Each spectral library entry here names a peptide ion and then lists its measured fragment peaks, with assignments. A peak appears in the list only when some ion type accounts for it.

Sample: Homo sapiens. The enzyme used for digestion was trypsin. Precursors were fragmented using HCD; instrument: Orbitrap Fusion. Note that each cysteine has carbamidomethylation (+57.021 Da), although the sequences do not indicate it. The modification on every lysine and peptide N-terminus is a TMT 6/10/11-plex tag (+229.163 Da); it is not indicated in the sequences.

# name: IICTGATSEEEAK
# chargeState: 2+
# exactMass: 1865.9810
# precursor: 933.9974
| mz | relative abundance % | Annotation |
| ---: | ---: | ---: |
| 230.170 | 100 | intact tag |
| 315.259 | 30 | a1 |
| 343.253 | 65 | b1 |
| 376.277 | 22 | y1 |
| 447.310 | 22 | y2 |
| 456.338 | 32 | b2 |
| 576.355 | 11 | y3 |
| 588.385 | 6 | a3 |
| 616.368 | 16 | b3 |
| 705.395 | 16 | y4 |
| 717.414 | 8 | b4 |
| 774.432 | 12 | b5 |
| 817.481 | 8 | a6 |
| 845.467 | 9 | b6 |
| 921.470 | 16 | y6 |
| 924.990 | 10 | parent-H2O 2+ |
| 946.527 | 8 | b7 |
| 1022.511 | 12 | y7 |
| 1150.569 | 14 | y9 |
| 1251.605 | 12 | y10 |
| 1291.651 | 7 | b10 |
| 1411.681 | 11 | y11 |
| 1420.666 | 7 | b11 |
| 1524.735 | 17 | y12 |
END
Chance of being right: 99%

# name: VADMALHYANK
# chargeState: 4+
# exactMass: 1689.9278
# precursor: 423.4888
| mz | relative abundance % | Annotation |
| ---: | ---: | ---: |
| 136.075 | 19 | imm. Y |
| 203.085 | 2 | int(MA) |
| 223.155 | 8 | int(LH-CO) |
| 230.169 | 54 | intact tag |
| 251.149 | 23 | int(LH) |
| 273.134 | 11 | int(HY-CO) |
| 301.129 | 15 | int(HY) |
| 301.243 | 13 | a1 |
| 322.186 | 17 | int(ALH) |
| 329.238 | 29 | b1 |
| 372.279 | 5 | a2 |
| 376.275 | 23 | y1 |
| 400.275 | 28 | b2 |
| 414.213 | 6 | int(LHY) |
| 431.239 | 20 | y5 2+ |
| 473.292 | 4 | y2-NH3 |
| 484.269 | 3 | b7 2+ |
| 485.249 | 3 | int(ALHY) |
| 487.785 | 3 | y6 2+ |
| 490.318 | 21 | y2 |
| 515.301 | 100 | b3 |
| 523.302 | 5 | y7 2+ |
| 544.327 | 5 | y3-NH3 |
| 561.353 | 40 | y3 |
| 646.340 | 7 | b4 |
| 699.370 | 4 | b5-H2O |
| 707.392 | 10 | y4-NH3 |
| 717.377 | 5 | b5 |
| 724.416 | 45 | y4 |
| 830.456 | 9 | b6 |
END
Chance of being right: 99%

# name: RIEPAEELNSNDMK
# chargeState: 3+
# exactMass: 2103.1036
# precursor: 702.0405
| mz | relative abundance % | Annotation |
| ---: | ---: | ---: |
| 174.087 | 5 | int(NS-CO) |
| 193.639 | 5 | b1 2+ |
| 202.082 | 9 | int(NS) |
| 228.134 | 5 | int(LN) |
| 230.170 | 46 | intact tag |
| 298.140 | 7 | int(EPA) |
| 314.701 | 19 | b3 2+ |
| 363.229 | 10 | b4 2+ |
| 376.275 | 62 | y1 |
| 386.269 | 13 | b1 |
| 398.747 | 13 | b5 2+ |
| 427.182 | 5 | int(EPAE) |
| 463.268 | 58 | b6 2+ |
| 482.328 | 5 | b2-NH3 |
| 507.315 | 71 | y2 |
| 518.784 | 6 | b7-H2O 2+ |
| 527.789 | 100 | b7 2+ |
| 584.329 | 29 | b8 2+ |
| 600.401 | 6 | a3 |
| 604.330 | 5 | y3-H2O |
| 611.367 | 28 | b3-NH3 |
| 622.341 | 34 | y3 |
| 628.395 | 19 | b3 |
| 641.352 | 30 | b9 2+ |
| 684.870 | 6 | b10 2+ |
| 696.364 | 11 | parent-NH3 3+ |
| 736.385 | 26 | y4 |
| 768.491 | 7 | a5 |
| 790.888 | 9 | b12-NH3 2+ |
| 796.488 | 9 | b5 |
| 799.400 | 9 | b12 2+ |
| 806.395 | 6 | y5-NH3 |
| 823.416 | 38 | y5 |
| 897.536 | 11 | a6 |
| 908.501 | 10 | b6-NH3 |
| 920.427 | 13 | y6-NH3 |
| 925.528 | 28 | b6 |
| 937.462 | 31 | y6 |
| 1026.579 | 28 | a7 |
| 1037.548 | 10 | b7-NH3 |
| 1050.543 | 5 | y7 |
| 1054.571 | 52 | b7 |
| 1139.662 | 14 | a8 |
| 1167.658 | 8 | b8 |
| 1281.696 | 7 | b9 |
END
Chance of being right: 99%

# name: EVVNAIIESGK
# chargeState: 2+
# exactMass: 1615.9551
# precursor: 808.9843
| mz | relative abundance % | Annotation |
| ---: | ---: | ---: |
| 230.169 | 100 | intact tag |
| 285.153 | 5 | int(VNA) |
| 299.170 | 6 | int(NAI) |
| 331.216 | 13 | a1 |
| 359.211 | 65 | b1 |
| 376.273 | 14 | y1 |
| 430.285 | 16 | a2 |
| 433.295 | 17 | y2 |
| 458.280 | 55 | b2 |
| 520.327 | 44 | y3 |
| 557.350 | 41 | b3 |
| 631.364 | 6 | y4-H2O |
| 649.368 | 25 | y4 |
| 671.391 | 34 | b4 |
| 714.436 | 7 | a5 |
| 742.428 | 57 | b5 |
| 762.451 | 35 | y5 |
| 800.464 | 11 | parent-NH3 2+ |
| 855.514 | 35 | b6 |
| 875.524 | 19 | y6 |
| 946.570 | 13 | y7 |
| 968.597 | 16 | b7 |
| 1060.610 | 20 | y8 |
| 1097.639 | 13 | b8 |
| 1159.682 | 13 | y9 |
| 1258.766 | 6 | y10 |
END
Chance of being right: 99%

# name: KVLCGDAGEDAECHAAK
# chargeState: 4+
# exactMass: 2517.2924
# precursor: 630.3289
| mz | relative abundance % | Annotation |
| ---: | ---: | ---: |
| 133.043 | 32 | imm. C(cam) |
| 181.109 | 5 | int(HA-CO) |
| 187.071 | 7 | int(DA) |
| 201.088 | 4 | int(AE) |
| 209.103 | 10 | int(HA) |
| 230.170 | 52 | intact tag |
| 270.104 | 8 | int(CH-CO) |
| 294.218 | 7 | b1 2+ |
| 298.096 | 11 | int(CH) |
| 302.099 | 4 | int(GED) |
| 328.208 | 23 | y4 2+ |
| 343.752 | 11 | b2 2+ |
| 376.275 | 42 | y1 |
| 399.713 | 5 | y5-NH3 2+ |
| 400.291 | 9 | b3 2+ |
| 408.223 | 9 | y5 2+ |
| 447.312 | 71 | y2 |
| 480.312 | 6 | b4 2+ |
| 508.259 | 6 | y7 2+ |
| 518.348 | 91 | y3 |
| 566.333 | 56 | b6 2+ |
| 601.850 | 20 | b7 2+ |
| 655.409 | 22 | y4 |
| 686.499 | 5 | b2 |
| 694.884 | 17 | b9 2+ |
| 743.392 | 6 | b10-H2O 2+ |
| 752.396 | 100 | b10 2+ |
| 787.910 | 28 | b11 2+ |
| 815.438 | 8 | y5 |
| 852.438 | 25 | b12 2+ |
| 932.441 | 8 | b13 2+ |
| 1131.664 | 5 | b6 |
END
Chance of being right: 99%

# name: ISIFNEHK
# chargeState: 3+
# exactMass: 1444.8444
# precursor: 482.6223
| mz | relative abundance % | Annotation |
| ---: | ---: | ---: |
| 120.080 | 96 | imm. F |
| 230.170 | 72 | intact tag |
| 249.098 | 6 | int(EH-H2O) |
| 257.171 | 35 | y2 2+ |
| 262.119 | 4 | int(FN) |
| 267.109 | 3 | int(EH) |
| 312.688 | 9 | y3-H2O 2+ |
| 315.260 | 10 | a1 |
| 321.692 | 3 | y3 2+ |
| 343.255 | 19 | b1 |
| 376.275 | 100 | y1 |
| 402.293 | 3 | a2 |
| 412.277 | 7 | b2-H2O |
| 430.285 | 62 | b2 |
| 476.952 | 4 | parent-NH3 3+ |
| 513.340 | 35 | y2 |
| 515.376 | 25 | a3 |
| 525.357 | 10 | b3-H2O |
| 543.368 | 62 | b3 |
| 624.366 | 8 | y3-H2O |
| 642.372 | 14 | y3 |
| 662.446 | 6 | a4 |
| 690.436 | 28 | b4 |
| 756.417 | 9 | y4 |
| 776.484 | 4 | a5 |
| 804.481 | 24 | b5 |
| 903.487 | 4 | y5 |
| 905.529 | 6 | a6 |
| 933.529 | 9 | b6 |
END
Chance of being right: 99%